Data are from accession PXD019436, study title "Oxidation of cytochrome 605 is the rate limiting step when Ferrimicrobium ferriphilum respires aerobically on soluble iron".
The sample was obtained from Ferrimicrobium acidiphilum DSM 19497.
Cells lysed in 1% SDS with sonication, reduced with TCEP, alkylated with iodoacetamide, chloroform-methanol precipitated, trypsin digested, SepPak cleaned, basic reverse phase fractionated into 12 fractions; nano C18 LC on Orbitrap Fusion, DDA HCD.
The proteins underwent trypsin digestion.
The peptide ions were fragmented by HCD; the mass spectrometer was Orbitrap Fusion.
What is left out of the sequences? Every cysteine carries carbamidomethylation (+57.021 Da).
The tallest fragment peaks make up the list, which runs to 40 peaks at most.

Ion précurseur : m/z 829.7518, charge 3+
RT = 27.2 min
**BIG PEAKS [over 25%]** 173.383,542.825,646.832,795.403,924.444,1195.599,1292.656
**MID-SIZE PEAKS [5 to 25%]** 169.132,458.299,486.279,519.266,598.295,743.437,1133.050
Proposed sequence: HAEVIMALASTAAMIESCALEIR, probability 0.60
Observed mass: 2486.234 Da
What each peak is: y11²⁺ (646.832) | b12 (1195.599) | y11 (1292.656)